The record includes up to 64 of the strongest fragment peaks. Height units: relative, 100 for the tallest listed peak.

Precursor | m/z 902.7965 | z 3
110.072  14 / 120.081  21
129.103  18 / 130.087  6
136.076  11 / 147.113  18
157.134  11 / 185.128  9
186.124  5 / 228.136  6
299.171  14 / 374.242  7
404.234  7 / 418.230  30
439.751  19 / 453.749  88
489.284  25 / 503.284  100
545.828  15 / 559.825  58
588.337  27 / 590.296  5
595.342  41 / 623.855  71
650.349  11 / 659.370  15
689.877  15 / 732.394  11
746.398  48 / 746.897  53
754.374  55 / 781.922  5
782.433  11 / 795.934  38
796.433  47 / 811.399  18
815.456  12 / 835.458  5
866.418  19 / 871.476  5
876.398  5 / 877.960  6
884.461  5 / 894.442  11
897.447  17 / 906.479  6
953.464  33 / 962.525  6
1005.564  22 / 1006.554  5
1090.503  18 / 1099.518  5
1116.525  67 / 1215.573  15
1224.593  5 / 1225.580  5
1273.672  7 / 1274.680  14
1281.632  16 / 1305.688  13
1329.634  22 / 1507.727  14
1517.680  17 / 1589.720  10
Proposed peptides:
- AATQLRGHAVLAGMNVYSSEFENIK, probability 99%
Mods: none
Formula: C118H188N34O37S
Calculated mass: 2705.3595 Da
Backbone bonds with an ion: 15 of 24
Species: Homo sapiens
Neutral mass: 2705.368 Da
Fragment annotation: y_1 (147.11); y_3 (374.24); y_4 (503.28); y_5 (650.35); y_7 (866.42); y_8 (953.46); y_9 (1116.53); y_10 (1215.57); y_11 (1329.63); y_13 (1517.68); b_8 (835.46); b_8²⁺ (418.23); b_9 (906.48); b_9²⁺ (453.75); b_10 (1005.56); b_11²⁺ (559.83); b_12²⁺ (595.34); b_13²⁺ (623.86); b_15²⁺ (746.40); b_16²⁺ (795.93); y_1-H2O (129.10); y_1-NH3 (130.09); LA-CO internal (157.13); LA internal (185.13); NI internal (228.14); imm(H) (110.07); imm(F) (120.08); imm(Y) (136.08); b_15²⁺ 13C (746.90); b_16²⁺ 13C (796.43)

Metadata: The biological source of the sample is Homo sapiens. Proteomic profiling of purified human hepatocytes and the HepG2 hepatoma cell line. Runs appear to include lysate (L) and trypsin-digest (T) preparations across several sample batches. Sample details: method: Q Exactive, LC-MS/MS. Proteins were digested with trypsin. The fragments were produced by HCD.